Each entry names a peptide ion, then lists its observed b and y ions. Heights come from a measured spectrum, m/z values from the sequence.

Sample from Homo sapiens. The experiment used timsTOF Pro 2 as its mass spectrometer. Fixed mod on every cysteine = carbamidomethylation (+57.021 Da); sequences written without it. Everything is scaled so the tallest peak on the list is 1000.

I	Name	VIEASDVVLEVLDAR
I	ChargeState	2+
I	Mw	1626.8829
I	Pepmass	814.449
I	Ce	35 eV
342.20 ... 292 <b3> | 361.18 ... 425 <y3> | 413.24 ... 583 <b4> | 474.27 ... 400 <y4> |
573.34 ... 475 <y5> | 615.30 ... 408 <b6> | 702.38 ... 433 <y6> | 714.37 ... 592 <b7> |
813.44 ... 592 <b8> | 815.46 ... 1000 <y7> | 914.53 ... 542 <y8> | 926.52 ... 125 <b9> |
1013.60 ... 442 <y9> | 1055.56 ... 267 <b10> | 1128.63 ... 250 <y10> | 1215.66 ... 192 <y11> |
1286.70 ... 83 <y12> | 1415.74 ... 367 <y13>
END

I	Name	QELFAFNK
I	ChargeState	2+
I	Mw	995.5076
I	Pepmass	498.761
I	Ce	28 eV
261.16 ... 408 <y2> | 371.19 ... 272 <b3> | 408.22 ... 788 <y3> | 479.26 ... 364 <y4> |
589.30 ... 125 <b5> | 626.33 ... 1000 <y5> | 739.41 ... 473 <y6> | 850.41 ... 272 <b7> |
868.46 ... 663 <y7>
END

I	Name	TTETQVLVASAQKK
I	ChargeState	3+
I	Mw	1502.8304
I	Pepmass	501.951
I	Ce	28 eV
561.25 ... 862 <b5> | 561.34 ... 448 <y5> | 586.85 ... 1000 <y11(2+)> | 632.37 ... 604 <y6> |
651.37 ... 172 <y12(2+)> | 660.32 ... 638 <b6> | 731.44 ... 448 <y7> | 844.53 ... 207 <y8>
END

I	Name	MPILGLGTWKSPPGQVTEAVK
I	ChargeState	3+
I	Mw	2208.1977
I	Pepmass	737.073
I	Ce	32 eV
342.18 ... 578 <b3> | 464.76 ... 491 <y9(2+)> | 513.28 ... 1000 <y10(2+)> | 592.83 ... 354 <b11(2+)> |
625.37 ... 638 <b6> | 641.35 ... 604 <b12(2+)> | 764.41 ... 646 <y14(2+)> | 782.42 ... 233 <b15(2+)> |
792.92 ... 362 <y15(2+)> | 831.46 ... 233 <y8> | 849.46 ... 750 <y16(2+)> | 877.98 ... 578 <y17(2+)> |
928.51 ... 224 <y9> | 934.52 ... 785 <y18(2+)> | 991.06 ... 405 <y19(2+)> | 1025.56 ... 440 <y10> |
1039.59 ... 681 <y20(2+)> | 1097.62 ... 431 <b10> | 1112.59 ... 405 <y11> | 1184.65 ... 86 <b11> |
1281.70 ... 103 <b12>
END

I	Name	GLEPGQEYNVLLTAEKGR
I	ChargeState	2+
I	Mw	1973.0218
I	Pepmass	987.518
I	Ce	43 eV
300.16 ... 1000 <b3> | 454.23 ... 368 <b5> | 489.28 ... 441 <y4> | 560.32 ... 257 <y5> |
582.29 ... 500 <b6> | 661.36 ... 154 <y6> | 711.33 ... 198 <b7> | 774.45 ... 471 <y7> |
874.39 ... 250 <b8> | 887.53 ... 353 <y8> | 986.60 ... 250 <y9> | 988.44 ... 537 <b9> |
1100.64 ... 353 <y10> | 1200.59 ... 309 <b11> | 1263.71 ... 346 <y11> | 1392.75 ... 302 <y12> |
1674.88 ... 191 <y15>
END

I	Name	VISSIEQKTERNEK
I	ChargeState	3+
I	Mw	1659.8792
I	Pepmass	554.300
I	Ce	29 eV
213.16 ... 64 <b2> | 276.16 ... 54 <y2> | 300.19 ... 26 <b3> | 387.22 ... 85 <b4> |
390.20 ... 74 <y3> | 516.78 ... 66 <y8(2+)> | 546.30 ... 104 <y4> | 581.30 ... 88 <y9(2+)> |
637.84 ... 115 <y10(2+)> | 675.34 ... 49 <y5> | 681.35 ... 80 <y11(2+)> | 724.87 ... 1000 <y12(2+)> |
757.89 ... 84 <b13(2+)> | 776.39 ... 13 <y6> | 781.41 ... 95 <y13(2+)> | 904.48 ... 56 <y7> |
1032.54 ... 50 <y8> | 1161.59 ... 30 <y9>
END

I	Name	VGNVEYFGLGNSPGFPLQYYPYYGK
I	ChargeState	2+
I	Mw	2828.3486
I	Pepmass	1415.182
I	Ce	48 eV
499.25 ... 368 <b5> | 530.26 ... 877 <y4> | 627.31 ... 860 <y5> | 662.31 ... 825 <b6> |
790.38 ... 649 <y6> | 809.38 ... 930 <b7> | 979.49 ... 438 <b9> | 1036.51 ... 825 <b10> |
1081.50 ... 860 <y8> | 1150.55 ... 438 <b11> | 1237.58 ... 754 <b12> | 1291.64 ... 1000 <y10> |
1438.70 ... 351 <y11> | 1538.73 ... 368 <b15> | 1592.78 ... 684 <y13>
END

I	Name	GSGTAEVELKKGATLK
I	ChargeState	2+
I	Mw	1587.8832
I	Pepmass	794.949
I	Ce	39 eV
303.13 ... 643 <b4> | 374.17 ... 488 <b5> | 489.30 ... 119 <y5> | 503.21 ... 905 <b6> |
602.28 ... 798 <b7> | 617.40 ... 1000 <y6> | 731.32 ... 345 <b8> | 745.49 ... 274 <y7> |
844.40 ... 702 <b9> | 858.58 ... 857 <y8> | 972.50 ... 536 <b10> | 987.62 ... 560 <y9> |
1086.69 ... 536 <y10> | 1100.59 ... 393 <b11> | 1215.73 ... 631 <y11> | 1228.65 ... 500 <b13> |
1286.77 ... 262 <y12> | 1442.78 ... 607 <b15>
END